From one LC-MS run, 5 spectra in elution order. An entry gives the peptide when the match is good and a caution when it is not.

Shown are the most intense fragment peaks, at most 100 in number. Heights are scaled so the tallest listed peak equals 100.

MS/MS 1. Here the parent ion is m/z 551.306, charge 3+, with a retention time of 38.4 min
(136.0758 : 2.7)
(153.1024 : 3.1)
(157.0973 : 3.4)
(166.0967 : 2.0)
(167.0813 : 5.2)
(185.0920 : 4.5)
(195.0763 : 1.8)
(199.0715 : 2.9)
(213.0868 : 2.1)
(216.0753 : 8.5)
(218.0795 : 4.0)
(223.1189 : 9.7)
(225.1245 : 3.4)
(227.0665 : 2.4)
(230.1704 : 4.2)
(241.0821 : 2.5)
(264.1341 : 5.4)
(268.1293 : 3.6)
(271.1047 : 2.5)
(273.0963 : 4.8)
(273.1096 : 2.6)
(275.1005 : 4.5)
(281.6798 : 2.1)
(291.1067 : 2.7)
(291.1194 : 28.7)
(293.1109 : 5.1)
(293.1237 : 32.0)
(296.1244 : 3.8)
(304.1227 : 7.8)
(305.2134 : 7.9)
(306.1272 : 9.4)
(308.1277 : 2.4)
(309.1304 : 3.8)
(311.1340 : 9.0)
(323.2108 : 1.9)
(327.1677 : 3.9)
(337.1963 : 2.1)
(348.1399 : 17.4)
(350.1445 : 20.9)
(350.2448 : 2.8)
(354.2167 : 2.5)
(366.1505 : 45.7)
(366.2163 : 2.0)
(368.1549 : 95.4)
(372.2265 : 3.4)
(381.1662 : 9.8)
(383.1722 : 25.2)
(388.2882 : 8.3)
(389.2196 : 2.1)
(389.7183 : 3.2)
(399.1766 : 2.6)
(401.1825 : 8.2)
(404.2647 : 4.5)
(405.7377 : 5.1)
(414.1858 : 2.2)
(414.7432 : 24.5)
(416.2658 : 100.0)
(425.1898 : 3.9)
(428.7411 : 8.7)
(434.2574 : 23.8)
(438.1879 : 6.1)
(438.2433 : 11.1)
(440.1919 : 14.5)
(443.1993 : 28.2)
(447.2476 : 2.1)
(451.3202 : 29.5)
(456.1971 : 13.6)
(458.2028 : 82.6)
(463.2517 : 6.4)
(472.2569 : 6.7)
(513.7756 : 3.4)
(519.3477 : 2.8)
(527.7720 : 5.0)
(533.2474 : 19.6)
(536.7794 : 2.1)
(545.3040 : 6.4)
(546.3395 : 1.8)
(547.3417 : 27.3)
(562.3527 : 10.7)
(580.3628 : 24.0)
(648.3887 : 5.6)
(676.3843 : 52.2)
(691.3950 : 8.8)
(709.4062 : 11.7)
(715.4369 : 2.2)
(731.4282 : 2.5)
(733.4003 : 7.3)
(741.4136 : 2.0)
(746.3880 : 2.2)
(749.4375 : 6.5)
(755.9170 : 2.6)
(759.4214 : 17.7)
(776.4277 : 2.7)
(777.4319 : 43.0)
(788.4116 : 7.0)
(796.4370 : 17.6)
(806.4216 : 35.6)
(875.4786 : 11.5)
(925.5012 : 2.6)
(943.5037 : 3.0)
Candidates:
* [TMTpro]-ELETPS[Dehydrated]EEK[TMTpro] (prob. 35%)
* [TMTpro]-ELET[Dehydrated]PSEEK[TMTpro] (prob. 10%)
Same sequence; the site is what is uncertain.
Labelled peaks, taking the likeliest candidate: {"y1+": 451.3202, "y2+": 580.3628, "y3+": 709.4062, "y4++": 389.7183, "y5+": 875.4786, "y5++": 438.2433, "b1+": 434.2574, "b2+": 547.3417, "b3+": 676.3843, "b4+": 777.4319, "b6+": 943.5037, "y2-H2O+": 562.3527, "y2-H2O++": 281.6798, "y3-H2O+": 691.3950, "b4-H2O+": 759.4214, "b6-H2O+": 925.5012, "a2+": 519.3477, "a3+": 648.3887, "a4+": 749.4375, "precursor-H2O+++": 545.3040, "TPS[Dehydrated] internal": 268.1293, "PS[Dehydrated]E internal": 296.1244, "whole tag": 305.2134}

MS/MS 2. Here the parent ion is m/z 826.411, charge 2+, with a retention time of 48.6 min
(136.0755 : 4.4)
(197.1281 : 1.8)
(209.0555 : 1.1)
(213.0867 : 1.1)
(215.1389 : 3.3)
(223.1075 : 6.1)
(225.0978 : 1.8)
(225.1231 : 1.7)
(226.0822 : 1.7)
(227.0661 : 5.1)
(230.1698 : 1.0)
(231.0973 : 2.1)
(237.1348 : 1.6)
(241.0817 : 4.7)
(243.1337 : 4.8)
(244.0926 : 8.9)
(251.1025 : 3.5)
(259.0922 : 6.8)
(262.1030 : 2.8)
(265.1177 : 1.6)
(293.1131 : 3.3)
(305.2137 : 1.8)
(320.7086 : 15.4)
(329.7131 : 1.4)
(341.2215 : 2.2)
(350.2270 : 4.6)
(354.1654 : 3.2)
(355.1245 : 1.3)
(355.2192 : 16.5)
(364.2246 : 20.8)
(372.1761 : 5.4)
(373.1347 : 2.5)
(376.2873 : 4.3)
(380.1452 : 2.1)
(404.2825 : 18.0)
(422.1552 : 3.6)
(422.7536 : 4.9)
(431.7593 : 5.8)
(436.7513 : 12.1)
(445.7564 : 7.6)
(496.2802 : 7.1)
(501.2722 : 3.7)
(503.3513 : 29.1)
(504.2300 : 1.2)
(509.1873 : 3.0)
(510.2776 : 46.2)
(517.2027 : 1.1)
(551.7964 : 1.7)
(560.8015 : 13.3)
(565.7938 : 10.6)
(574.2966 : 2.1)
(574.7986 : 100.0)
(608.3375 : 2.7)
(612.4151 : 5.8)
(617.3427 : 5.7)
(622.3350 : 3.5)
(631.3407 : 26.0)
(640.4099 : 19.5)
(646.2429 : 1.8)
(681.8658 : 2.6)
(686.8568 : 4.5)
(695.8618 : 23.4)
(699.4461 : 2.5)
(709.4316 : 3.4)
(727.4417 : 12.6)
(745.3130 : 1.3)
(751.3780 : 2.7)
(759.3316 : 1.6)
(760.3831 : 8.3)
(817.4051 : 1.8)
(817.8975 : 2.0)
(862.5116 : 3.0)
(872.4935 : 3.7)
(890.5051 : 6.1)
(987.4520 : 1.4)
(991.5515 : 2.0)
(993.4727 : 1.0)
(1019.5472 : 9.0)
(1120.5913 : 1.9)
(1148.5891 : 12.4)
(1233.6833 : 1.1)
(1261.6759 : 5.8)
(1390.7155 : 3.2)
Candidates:
* [TMTpro]-VVHSYEELEEN (prob. 99%)
Calculated mass: 1650.8062 Da
Matched intensity: 79%
Backbone bonds with an ion: 10 of 10
Labelled peaks: {"y2+": 262.1030, "y4+": 504.2300, "b1+": 404.2825, "b2+": 503.3513, "b3+": 640.4099, "b4+": 727.4417, "b5+": 890.5051, "b5++": 445.7564, "b6+": 1019.5472, "b6++": 510.2776, "b7+": 1148.5891, "b7++": 574.7986, "b8+": 1261.6759, "b8++": 631.3407, "b9+": 1390.7155, "b9++": 695.8618, "b10++": 760.3831, "y2-H2O+": 244.0926, "y3-H2O+": 373.1347, "b4-H2O+": 709.4316, "b5-H2O+": 872.4935, "b5-H2O++": 436.7513, "b6-H2O++": 501.2722, "b7-H2O++": 565.7938, "b8-H2O++": 622.3350, "b9-H2O++": 686.8568, "b10-H2O++": 751.3780, "a1+": 376.2873, "a3+": 612.4151, "a4+": 699.4461, "a5+": 862.5116, "a6+": 991.5515, "a7+": 1120.5913, "a8+": 1233.6833, "precursor-H2O++": 817.4051, "precursor-NH3++": 817.8975, "EL-CO internal": 215.1389, "SY-CO internal": 223.1075, "HS internal": 225.0978, "EL-H2O internal": 225.1231, "EE-CO internal": 231.0973, "VH internal": 237.1348, "EE-H2O internal": 241.0817, "EL internal": 243.1337, "SY internal": 251.1025, "EE internal": 259.0922, "YE-CO internal": 265.1177, "YE internal": 293.1131, "EEL-H2O internal": 354.1654, "EEL internal": 372.1761, "SYE internal": 380.1452, "YEE internal": 422.1552, "SYEE internal": 509.1873, "HSYE internal": 517.2027, "imm. Y": 136.0755, "whole tag": 305.2137}

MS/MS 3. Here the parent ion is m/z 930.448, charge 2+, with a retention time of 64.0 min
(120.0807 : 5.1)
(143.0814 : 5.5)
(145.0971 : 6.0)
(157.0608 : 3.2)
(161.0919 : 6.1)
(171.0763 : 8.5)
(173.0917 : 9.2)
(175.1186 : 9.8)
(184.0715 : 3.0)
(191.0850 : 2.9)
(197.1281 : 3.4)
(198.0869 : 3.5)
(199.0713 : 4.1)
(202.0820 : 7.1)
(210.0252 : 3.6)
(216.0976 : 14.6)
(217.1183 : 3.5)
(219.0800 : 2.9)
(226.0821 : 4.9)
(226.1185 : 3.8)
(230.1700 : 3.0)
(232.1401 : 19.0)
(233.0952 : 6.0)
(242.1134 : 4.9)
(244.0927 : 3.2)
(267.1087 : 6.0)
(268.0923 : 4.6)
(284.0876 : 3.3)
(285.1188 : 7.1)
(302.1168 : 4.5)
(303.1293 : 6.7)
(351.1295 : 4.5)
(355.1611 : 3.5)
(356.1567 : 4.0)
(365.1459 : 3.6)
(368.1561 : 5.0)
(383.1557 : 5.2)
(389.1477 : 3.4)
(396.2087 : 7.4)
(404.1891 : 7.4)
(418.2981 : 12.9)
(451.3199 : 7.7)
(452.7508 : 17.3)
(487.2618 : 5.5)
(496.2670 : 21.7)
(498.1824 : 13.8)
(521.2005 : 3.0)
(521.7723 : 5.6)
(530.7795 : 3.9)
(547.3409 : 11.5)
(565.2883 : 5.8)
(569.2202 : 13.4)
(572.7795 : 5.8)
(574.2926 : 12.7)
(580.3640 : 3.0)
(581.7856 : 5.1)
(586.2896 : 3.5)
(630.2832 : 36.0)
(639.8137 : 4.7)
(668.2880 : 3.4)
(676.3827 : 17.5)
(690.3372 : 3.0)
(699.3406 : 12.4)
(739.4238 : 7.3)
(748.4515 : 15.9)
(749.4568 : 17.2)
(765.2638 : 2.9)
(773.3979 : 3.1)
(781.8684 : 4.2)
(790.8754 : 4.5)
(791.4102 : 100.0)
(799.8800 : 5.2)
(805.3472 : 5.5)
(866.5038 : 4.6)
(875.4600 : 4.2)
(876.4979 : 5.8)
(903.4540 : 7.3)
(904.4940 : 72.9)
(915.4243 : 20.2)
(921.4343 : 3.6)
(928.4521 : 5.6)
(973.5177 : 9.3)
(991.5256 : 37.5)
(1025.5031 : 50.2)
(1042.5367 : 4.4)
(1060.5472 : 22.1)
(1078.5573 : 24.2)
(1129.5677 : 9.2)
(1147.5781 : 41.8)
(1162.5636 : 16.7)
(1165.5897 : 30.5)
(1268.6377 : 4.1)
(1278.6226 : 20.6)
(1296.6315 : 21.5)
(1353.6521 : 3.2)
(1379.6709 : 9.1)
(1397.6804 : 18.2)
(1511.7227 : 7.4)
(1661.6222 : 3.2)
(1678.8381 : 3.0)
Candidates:
* [TMTpro]-LEEDISSSMTNSTAA (prob. 99%)
Calculated mass: 1858.8791 Da
Matched intensity: 51%
Backbone bonds with an ion: 12 of 14
Protein match: Poly(rC)-binding protein 2 (Pcbp2, Q61990)
Taxon: Mus musculus
Labelled peaks: {"y2+": 161.0919, "b1+": 418.2981, "b2+": 547.3409, "b3+": 676.3827, "b4+": 791.4102, "b5+": 904.4940, "b6+": 991.5256, "b7+": 1078.5573, "b8+": 1165.5897, "b9+": 1296.6315, "b10+": 1397.6804, "b11+": 1511.7227, "y2-H2O+": 143.0814, "b4-H2O+": 773.3979, "b6-H2O+": 973.5177, "b7-H2O+": 1060.5472, "b8-H2O+": 1147.5781, "b9-H2O+": 1278.6226, "b10-H2O+": 1379.6709, "a5+": 876.4979, "a9+": 1268.6377, "precursor-H2O++": 921.4343, "TA-CO internal": 145.0971, "TA internal": 173.0917, "NS-H2O internal": 184.0715, "SM-CO internal": 191.0850, "TN-H2O internal": 198.0869, "NS internal": 202.0820, "TN internal": 216.0976, "SM internal": 219.0800, "MT internal": 233.0952, "TNS-H2O internal": 285.1188, "TNS internal": 303.1293}

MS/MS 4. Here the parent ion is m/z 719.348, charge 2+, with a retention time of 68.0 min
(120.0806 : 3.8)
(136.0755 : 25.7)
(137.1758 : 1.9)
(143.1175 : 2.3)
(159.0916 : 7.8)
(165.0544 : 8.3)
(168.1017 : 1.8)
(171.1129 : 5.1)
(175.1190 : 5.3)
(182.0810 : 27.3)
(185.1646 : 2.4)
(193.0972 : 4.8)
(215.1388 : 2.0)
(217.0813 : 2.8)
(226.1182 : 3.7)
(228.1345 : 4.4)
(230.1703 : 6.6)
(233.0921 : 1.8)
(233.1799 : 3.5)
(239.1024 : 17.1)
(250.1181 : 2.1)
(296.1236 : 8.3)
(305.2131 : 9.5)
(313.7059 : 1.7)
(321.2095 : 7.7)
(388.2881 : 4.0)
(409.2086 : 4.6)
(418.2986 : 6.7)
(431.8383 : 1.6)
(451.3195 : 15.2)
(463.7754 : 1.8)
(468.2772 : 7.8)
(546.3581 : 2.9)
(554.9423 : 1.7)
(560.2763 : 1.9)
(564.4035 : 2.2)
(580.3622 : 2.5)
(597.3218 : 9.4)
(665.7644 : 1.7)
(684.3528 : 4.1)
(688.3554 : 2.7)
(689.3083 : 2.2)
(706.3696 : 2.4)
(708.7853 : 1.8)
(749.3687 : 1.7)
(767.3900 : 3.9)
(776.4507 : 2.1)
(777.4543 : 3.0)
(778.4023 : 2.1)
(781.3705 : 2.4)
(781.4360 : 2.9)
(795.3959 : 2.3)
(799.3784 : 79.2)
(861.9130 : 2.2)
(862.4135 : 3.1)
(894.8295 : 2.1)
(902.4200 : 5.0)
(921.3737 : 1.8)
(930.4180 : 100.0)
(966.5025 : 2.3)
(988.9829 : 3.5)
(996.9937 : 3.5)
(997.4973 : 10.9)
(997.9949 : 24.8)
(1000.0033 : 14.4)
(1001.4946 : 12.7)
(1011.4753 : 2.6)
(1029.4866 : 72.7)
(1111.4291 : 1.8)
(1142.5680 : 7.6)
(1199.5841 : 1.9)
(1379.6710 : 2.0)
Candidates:
* [TMTpro]-YESDMVIGGY (prob. 99%)
Calculated mass: 1436.6818 Da
Matched intensity: 67%
Backbone bonds with an ion: 9 of 9
Protein match: Leucine-rich PPR motif-containing protein, mitochondrial (Lrpprc, Q6PB66)
Taxon: Mus musculus
Labelled peaks: {"y1+": 182.0810, "y2+": 239.1024, "y3+": 296.1236, "y4+": 409.2086, "b1+": 468.2772, "b2+": 597.3218, "b3+": 684.3528, "b4+": 799.3784, "b5+": 930.4180, "b6+": 1029.4866, "b7+": 1142.5680, "b8+": 1199.5841, "b4-H2O+": 781.3705, "b6-H2O+": 1011.4753, "a5+": 902.4200, "a6+": 1001.4946, "IG-CO internal": 143.1175, "IG internal": 171.1129, "ES internal": 217.0813, "IGG internal": 228.1345, "imm. Y": 136.0755, "whole tag": 305.2131}

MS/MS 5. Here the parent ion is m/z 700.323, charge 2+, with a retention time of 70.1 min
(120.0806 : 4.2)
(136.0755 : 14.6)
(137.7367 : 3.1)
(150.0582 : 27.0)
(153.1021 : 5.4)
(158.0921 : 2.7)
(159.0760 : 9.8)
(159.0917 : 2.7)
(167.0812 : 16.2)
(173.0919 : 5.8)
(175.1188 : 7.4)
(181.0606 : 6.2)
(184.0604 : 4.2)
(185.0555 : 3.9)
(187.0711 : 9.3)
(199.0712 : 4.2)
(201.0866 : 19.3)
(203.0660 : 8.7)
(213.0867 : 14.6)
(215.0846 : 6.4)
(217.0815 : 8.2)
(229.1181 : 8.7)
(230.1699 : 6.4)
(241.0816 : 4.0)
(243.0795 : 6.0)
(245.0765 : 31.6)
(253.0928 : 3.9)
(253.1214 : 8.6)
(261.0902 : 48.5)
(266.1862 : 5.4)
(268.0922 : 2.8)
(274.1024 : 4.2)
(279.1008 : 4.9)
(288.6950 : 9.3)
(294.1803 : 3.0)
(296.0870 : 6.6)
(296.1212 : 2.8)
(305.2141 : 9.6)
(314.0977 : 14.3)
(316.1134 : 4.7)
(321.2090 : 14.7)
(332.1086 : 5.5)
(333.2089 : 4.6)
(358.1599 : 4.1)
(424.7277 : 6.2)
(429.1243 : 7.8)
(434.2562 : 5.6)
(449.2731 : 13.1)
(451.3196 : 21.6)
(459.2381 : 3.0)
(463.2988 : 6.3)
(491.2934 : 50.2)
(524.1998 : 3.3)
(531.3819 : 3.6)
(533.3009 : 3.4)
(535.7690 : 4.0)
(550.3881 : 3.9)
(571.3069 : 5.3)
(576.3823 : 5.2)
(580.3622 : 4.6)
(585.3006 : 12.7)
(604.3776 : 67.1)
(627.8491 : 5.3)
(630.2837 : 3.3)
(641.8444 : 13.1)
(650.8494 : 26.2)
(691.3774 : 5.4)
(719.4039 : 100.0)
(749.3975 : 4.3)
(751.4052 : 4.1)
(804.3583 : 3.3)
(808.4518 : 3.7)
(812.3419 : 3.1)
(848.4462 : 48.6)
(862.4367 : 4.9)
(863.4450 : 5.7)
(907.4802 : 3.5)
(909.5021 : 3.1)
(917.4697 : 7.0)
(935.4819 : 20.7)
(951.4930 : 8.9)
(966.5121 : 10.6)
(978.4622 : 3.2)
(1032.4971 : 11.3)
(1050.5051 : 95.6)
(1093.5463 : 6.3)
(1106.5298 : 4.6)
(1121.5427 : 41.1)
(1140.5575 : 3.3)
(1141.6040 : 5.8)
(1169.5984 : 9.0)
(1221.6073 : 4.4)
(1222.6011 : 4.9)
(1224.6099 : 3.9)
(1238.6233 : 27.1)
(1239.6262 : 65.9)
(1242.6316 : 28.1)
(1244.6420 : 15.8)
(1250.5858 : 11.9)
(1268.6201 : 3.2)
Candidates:
* [TMTpro]-WLDESDAEM (prob. 99%)
Calculated mass: 1398.6298 Da
Matched intensity: 57%
Backbone bonds with an ion: 8 of 8
Protein match: Very-long-chain (3R)-3-hydroxyacyl-CoA dehydratase 3 (Hacd3, Q8K2C9)
Taxon: Mus musculus
Labelled peaks: {"y1+": 150.0582, "y2+": 279.1008, "b1+": 491.2934, "b2+": 604.3776, "b3+": 719.4039, "b4+": 848.4462, "b5+": 935.4819, "b6+": 1050.5051, "b7+": 1121.5427, "b8+": 1250.5858, "y2-H2O+": 261.0902, "b5-H2O+": 917.4697, "b6-H2O+": 1032.4971, "a1+": 463.2988, "a2+": 576.3823, "a5+": 907.4802, "a7+": 1093.5463, "DA-CO internal": 159.0760, "AE-CO internal": 173.0919, "SD-H2O internal": 185.0555, "DA internal": 187.0711, "ES-H2O internal": 199.0712, "AE internal": 201.0866, "SD internal": 203.0660, "ES internal": 217.0815, "LD internal": 229.1181, "DE internal": 245.0765, "SDA internal": 274.1024, "DES-H2O internal": 314.0977, "DAE internal": 316.1134, "DES internal": 332.1086, "LDE internal": 358.1599, "imm. W": 159.0917, "whole tag": 305.2141}

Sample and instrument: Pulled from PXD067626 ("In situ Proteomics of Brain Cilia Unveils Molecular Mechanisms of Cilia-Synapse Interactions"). This sample is of Mus musculus origin. Proximity biotinylation with an Arl13b-TurboID knock-in mouse was used to map the proteome of primary cilia in brain and compare it with kidney cilia. Streptavidin-enriched biotinylated proteins from TurboID and control tissues were quantified by multiplexed TMTpro proteomics after high-pH fractionation. Sample conditions: extract: streptavidin-enriched biotinylated proteins; fraction: fraction 2. The digestion used trypsin. The spectra were recorded with HCD fragmentation.